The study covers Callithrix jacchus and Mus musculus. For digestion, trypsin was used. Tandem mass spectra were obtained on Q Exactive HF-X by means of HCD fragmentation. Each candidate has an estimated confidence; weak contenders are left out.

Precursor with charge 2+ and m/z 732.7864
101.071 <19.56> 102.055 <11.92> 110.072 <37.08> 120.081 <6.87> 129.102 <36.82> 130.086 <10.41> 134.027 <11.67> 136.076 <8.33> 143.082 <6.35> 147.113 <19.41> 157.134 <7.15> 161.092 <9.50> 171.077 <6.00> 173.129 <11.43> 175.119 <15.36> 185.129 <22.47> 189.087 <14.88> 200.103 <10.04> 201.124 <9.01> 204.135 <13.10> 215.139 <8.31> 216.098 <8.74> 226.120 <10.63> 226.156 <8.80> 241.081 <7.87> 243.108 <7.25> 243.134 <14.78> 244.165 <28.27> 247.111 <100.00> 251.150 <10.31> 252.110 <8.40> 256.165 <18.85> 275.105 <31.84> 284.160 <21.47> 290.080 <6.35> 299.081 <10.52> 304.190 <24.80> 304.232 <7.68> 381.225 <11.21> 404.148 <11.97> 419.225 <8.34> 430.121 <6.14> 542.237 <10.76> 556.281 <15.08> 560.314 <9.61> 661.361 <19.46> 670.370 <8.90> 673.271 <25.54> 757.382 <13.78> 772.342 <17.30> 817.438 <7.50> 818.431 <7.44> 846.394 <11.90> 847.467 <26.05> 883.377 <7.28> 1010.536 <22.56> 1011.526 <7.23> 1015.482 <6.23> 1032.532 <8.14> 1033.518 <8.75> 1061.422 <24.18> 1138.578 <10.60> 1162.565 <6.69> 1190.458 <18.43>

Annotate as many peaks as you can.
147.113  y1 +K
244.165  y2 +P
381.225  y3 +H
542.237  y4 +C[+58.0055]
673.271  y5 +M
772.342  y6 +V
1061.422  y8 +C[+58.0055]Q
1190.458  y9 +E
275.105  b2 +C[+58.0055]L
404.148  b3 +E
129.102  y1-18
130.086  y1-17
226.156  y2-18
883.377  y7-17
134.027  a1
247.111  a2
430.121  int(MC[+58.0055]H)
101.071  Imm-Q
102.055  Imm-E
110.072  Imm-H

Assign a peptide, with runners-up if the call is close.
C[+58.0055]LEC[+58.0055]QVMC[+58.0055]HPK
How sure: 0.99
Not ruled out: none in contention